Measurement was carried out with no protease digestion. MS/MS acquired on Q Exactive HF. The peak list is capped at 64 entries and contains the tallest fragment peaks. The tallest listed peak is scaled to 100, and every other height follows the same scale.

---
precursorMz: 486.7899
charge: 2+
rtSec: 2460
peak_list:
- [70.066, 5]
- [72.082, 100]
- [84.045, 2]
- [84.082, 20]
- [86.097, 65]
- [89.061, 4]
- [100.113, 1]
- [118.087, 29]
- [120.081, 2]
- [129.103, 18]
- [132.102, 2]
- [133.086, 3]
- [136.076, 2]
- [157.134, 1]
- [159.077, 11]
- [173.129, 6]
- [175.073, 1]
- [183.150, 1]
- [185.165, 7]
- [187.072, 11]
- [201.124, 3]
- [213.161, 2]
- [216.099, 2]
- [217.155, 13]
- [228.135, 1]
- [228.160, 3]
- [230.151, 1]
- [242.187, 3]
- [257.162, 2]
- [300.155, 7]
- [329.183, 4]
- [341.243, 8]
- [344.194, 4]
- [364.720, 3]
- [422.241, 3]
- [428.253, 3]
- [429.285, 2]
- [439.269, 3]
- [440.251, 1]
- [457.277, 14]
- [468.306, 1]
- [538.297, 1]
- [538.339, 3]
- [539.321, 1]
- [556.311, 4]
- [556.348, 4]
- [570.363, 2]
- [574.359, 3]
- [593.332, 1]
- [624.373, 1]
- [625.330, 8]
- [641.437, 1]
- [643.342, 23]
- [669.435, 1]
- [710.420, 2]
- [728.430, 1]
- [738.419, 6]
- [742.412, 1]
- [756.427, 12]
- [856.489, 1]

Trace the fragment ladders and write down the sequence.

The uncharged mass of the precursor at m/z 486.7899 (2+) is 971.565 Da.

b ions, from the N-terminus, starting at a proton (1.007):
b 187.072: +186.065 = maybe W, or A + D, or E + G; order not shown
b 300.155: +113.083 = L/I
b 428.253: +128.098 = K
b 556.311: +128.058 = Q
b 643.342: +87.031 = S
b 756.427: +113.085 = L/I
Step from the last b ion to MH+ less water: 198.13 = perhaps V + V

Partial sequence: (186.065 Da)LKQSL(198.13 Da). Mass does not tell L from I, so L stands for either.

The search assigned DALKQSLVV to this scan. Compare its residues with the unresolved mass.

- DA: calculated 186.064, observed 186.065
- VV: calculated 198.137, observed 198.13
Total: 971.565 Da calculated, 971.565 Da from the precursor.

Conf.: high
Peaks accounted for:
imm. V	72.082
imm. Q-NH3	84.045
imm. K-NH3	84.082
imm. L/I	86.097
y1	118.087
a2	159.077
int(SL-CO)	173.129
int(LV-CO)	185.165
b2	187.072
int(SL)	201.124
int(LV)	213.161
int(QS)	216.099
y2	217.155
int(LK)	242.187
int(KQ)	257.162
b3	300.155
int(QSL)	329.183
int(KQS)	344.194
b4	428.253
int(LKQS)	457.277
b5-H2O	538.297
b5	556.311
b6-H2O	625.330
b6	643.342
a7	728.430
b7-H2O	738.419
b7	756.427